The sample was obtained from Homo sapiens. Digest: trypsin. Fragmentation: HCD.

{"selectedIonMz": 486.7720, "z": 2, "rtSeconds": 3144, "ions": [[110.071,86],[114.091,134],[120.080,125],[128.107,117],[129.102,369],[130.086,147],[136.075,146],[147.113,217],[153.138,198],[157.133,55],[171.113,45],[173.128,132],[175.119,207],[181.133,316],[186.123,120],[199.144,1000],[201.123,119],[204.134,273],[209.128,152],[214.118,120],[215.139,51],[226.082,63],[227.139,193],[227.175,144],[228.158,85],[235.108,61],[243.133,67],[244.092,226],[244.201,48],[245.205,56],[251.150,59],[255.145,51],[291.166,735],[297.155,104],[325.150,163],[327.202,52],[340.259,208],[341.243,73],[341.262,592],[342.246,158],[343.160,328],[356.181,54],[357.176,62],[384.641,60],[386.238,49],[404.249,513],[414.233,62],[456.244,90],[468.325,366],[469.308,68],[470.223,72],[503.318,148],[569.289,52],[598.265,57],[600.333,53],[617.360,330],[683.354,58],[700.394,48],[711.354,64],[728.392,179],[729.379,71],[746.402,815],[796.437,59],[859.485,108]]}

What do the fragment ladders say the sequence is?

Precursor record: m/z 486.7720 | charge 2+ | neutral mass 971.529 Da.

y-ion ladder, read starting at the C-terminus, from H2O plus a proton (19.018):
y1 147.113: +128.095 = K
y2 204.134: +57.021 = G
y3 291.166: +87.032 = S
y4 404.249: +113.083 = L/I
y5 503.318: +99.069 = V
y6 617.360: +114.042 = N
y7 746.402: +129.042 = E
y8 859.485: +113.083 = L/I
Last y ion to whole peptide (MH+): 113.05 = A with the terminal +42.01

Beginning at a proton (1.007), read the b ions from the N-terminus:
b ion 227.139: +226.132 = a gap, not read here
b ion 356.181: +129.042 = E
b ion 470.223: +114.042 = N
b ion 569.289: +99.066 = V

The peptide that matches is [Acetyl]-ALENVLSGK, with a calculated mass of 971.529 Da. These steps cannot tell L from I.

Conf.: very strong
Ions assigned: y1-H2O 129.102; y1-NH3 130.086; y1 147.113; int. LS-CO 173.128; y2-H2O 186.123; a2 199.144; int. LS 201.123; y2 204.134; b2-H2O 209.128; int. NV 214.118; int. LE-CO 215.139; int. EN-H2O 226.082; b2 227.139; int. LE 243.133; int. EN 244.092; y3 291.166; int. ENV-H2O 325.150; int. NVL 327.202; int. ENV 343.160; b3 356.181; int. LEN 357.176; y4-H2O 386.238; y4 404.249; int. NVLS 414.233; int. LENV 456.244; b4 470.223; y5 503.318; b5 569.289; y6-NH3 600.333; y6 617.360; y7-H2O 728.392; y7-NH3 729.379; y7 746.402; y8 859.485